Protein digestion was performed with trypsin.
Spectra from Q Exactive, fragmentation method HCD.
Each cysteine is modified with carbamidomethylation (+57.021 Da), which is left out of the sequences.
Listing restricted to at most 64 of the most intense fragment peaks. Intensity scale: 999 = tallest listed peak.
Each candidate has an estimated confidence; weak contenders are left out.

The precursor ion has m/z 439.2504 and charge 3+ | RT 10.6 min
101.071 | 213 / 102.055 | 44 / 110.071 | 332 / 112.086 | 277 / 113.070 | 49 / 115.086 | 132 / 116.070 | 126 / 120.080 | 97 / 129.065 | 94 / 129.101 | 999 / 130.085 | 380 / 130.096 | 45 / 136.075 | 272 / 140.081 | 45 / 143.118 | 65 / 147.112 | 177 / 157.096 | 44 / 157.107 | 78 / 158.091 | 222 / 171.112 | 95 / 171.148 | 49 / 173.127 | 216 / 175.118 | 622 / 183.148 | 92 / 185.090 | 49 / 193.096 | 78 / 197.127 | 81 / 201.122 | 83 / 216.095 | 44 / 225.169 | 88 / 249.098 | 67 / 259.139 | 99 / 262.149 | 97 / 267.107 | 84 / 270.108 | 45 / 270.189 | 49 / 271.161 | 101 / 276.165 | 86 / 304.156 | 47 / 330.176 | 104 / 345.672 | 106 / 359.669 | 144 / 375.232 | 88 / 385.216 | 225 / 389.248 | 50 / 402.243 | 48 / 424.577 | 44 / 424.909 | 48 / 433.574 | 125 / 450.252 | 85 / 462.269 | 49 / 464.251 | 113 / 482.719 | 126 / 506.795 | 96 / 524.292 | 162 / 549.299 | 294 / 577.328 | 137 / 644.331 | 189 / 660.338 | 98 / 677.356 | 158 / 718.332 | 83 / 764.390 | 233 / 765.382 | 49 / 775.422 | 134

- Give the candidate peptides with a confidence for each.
  RLDRPTSTITR - firm

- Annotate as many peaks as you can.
  imm(R-NH3) = 112.086 | y1-H2O = 157.107 | y1-NH3 = 158.091 | y1 = 175.118 | y2-NH3 = 259.139 | b2 = 270.189 | b4++ = 271.161 | y2 = 276.165 | b3 = 385.216 | y3 = 389.248 | prec-NH3+++ = 433.574 | b8++ = 464.251 | b4-NH3 = 524.292 | y5 = 577.328 | y7 = 775.422

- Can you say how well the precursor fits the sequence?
  Against the calculated m/z of 439.2529, the error is -5.6 ppm.

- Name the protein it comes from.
  HTH arsR-type domain-containing protein (SCO4407, Q9F381), residues 30 to 40.

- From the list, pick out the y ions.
  y1, y2, y3, y5 and y7.